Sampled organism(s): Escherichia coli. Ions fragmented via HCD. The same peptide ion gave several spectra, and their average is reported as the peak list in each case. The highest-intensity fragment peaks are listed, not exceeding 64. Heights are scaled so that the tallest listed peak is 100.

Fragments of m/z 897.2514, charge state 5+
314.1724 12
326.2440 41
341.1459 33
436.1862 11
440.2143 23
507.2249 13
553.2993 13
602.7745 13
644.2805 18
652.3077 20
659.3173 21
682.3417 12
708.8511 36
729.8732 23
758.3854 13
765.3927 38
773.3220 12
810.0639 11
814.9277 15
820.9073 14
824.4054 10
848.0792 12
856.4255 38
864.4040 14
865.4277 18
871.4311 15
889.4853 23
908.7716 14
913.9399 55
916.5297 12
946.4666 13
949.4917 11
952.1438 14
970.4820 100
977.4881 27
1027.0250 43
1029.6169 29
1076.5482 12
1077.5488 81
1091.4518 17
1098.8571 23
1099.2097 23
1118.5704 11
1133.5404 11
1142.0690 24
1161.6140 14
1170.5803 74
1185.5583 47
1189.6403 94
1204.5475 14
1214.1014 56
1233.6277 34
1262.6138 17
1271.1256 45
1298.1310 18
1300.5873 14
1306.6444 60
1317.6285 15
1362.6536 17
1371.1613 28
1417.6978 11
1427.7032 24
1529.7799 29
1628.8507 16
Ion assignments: y3 +C[+57.0215]EK (436.1862) | y4 +A (507.2249) | y5 +H (644.2805) | y6 +E (773.3220) | y10 (1185.5583) | y11 +N[+0.9840] (1300.5873) | y14++ +ALR (820.9073) | y15++ +A (856.4255) | y16++ +D (913.9399) | y17++ +L (970.4820) | y18++ +I (1027.0250) | y19++ +T (1077.5488) | y20++ +E (1142.0690) | y21++ +G (1170.5803) | y22++ +S (1214.1014) | y23++ +N (1271.1256) | y24++ +A (1306.6444) | y24+++ (871.4311) | y25++ +E (1371.1613) | y26++ +L (1427.7032) | y26+++ (952.1438) | b3 +IVI (326.2440) | b8 (916.5297) | b9 +L (1029.6169) | b10 +C[+57.0215] (1189.6403) | b13++ +PDG (729.8732) | b14 +A (1529.7799) | b14++ (765.3927) | b15 +V (1628.8507) | b15++ (814.9277) | y23-NH3++ (1262.6138) | y24-NH3++ (1298.1310) | y25-NH3++ (1362.6536) | int LEA (314.1724) | int PDGA (341.1459) | int PDGAV (440.2143) | int PDGAVL (553.2993)
Best hit: IVILPHQDLC[+57.0215]PDGAVLEANSGETILDAALRN[+0.9840]GIEIEHAC[+57.0215]EK
Match confidence: very strong, 99%
Molecular formula: C192H313N53O66S2
Theoretical neutral mass: 4481.2207 Da
Protein match: 2Fe-2S ferredoxin (fdx, P0A9R4)
Protein positions: 4-44
Species: Escherichia coli